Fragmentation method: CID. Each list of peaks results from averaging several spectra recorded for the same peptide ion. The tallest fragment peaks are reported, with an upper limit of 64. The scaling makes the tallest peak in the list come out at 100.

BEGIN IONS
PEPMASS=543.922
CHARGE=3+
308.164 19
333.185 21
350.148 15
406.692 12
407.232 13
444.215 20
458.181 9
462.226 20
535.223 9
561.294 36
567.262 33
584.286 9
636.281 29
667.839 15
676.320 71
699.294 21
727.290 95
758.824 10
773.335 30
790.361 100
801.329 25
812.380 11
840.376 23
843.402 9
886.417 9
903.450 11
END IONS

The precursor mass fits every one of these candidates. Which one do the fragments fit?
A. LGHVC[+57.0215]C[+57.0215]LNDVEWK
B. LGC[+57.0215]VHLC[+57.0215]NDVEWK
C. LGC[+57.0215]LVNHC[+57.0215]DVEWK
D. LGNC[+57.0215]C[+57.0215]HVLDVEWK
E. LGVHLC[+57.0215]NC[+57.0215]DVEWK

A; LGHVC[+57.0215]C[+57.0215]LNDVEWK.

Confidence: 0.99
Identified fragments:
b3: 308.164
y2: 333.185
b4: 407.232
y3-H2O: 444.215
int(NDVE): 458.181
y3: 462.226
b9++: 535.223
y4: 561.294
b5: 567.262
y5: 676.320
a6: 699.294
b6: 727.290
y12++: 758.824
y6-NH3: 773.335
y6: 790.361
a7: 812.380
b7: 840.376
y7-NH3: 886.417
y7: 903.450